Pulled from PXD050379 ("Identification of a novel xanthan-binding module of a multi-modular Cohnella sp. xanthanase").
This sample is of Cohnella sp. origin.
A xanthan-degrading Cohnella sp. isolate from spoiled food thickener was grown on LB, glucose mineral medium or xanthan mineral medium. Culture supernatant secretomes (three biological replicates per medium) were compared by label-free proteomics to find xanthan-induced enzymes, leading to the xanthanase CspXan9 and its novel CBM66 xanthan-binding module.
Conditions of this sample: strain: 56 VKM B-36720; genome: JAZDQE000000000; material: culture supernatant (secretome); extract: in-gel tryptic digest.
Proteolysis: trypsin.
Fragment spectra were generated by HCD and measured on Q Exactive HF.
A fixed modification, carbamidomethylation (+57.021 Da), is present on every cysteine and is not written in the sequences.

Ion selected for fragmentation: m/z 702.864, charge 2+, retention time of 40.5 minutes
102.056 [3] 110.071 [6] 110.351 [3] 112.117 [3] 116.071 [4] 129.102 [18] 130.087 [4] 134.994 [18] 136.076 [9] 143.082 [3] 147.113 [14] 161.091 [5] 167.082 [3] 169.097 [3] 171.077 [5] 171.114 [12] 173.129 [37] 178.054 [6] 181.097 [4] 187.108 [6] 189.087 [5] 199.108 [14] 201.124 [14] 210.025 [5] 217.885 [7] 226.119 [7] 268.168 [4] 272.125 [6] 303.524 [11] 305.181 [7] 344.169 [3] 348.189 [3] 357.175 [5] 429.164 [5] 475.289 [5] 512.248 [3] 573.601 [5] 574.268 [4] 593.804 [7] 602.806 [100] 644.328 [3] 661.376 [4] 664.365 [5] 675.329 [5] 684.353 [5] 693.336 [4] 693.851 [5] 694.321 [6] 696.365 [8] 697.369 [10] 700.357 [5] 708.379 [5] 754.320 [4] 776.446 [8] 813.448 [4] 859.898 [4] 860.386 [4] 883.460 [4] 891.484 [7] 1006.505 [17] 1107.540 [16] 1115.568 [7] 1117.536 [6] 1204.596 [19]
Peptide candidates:
1. TVPTDDSTLGISAK: 0.99
Modified residues: none | Monoisotopic mass: 1403.7144 Da | Explained intensity: 59% | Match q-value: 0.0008 | Protein match: Glutamate synthase large subunit (gltB, A0ABT6TBD1) | Location: 129-142 | Observed mass: 1403.713 Da | Residues the ladder does not order: T1-V2, S7-L9, G10-I11, S12-A13
Ions assigned: y1-H2O = 129.102, y1-NH3 = 130.087, y1 = 147.113, int. ST-CO = 161.091, int. ST-H2O = 171.077, int. LG = 171.114, a2 = 173.129, int. PT-H2O = 181.097, int. ST = 189.087, int. PT = 199.108, b2 = 201.124, y3 = 305.181, int. PTDD = 429.164, y5 = 475.289, y12-H2O++ = 593.804, y12++ = 602.806, p-H2O++ = 693.851, y8 = 776.446, y9 = 891.484, y10 = 1006.505, y11 = 1107.540, y12 = 1204.596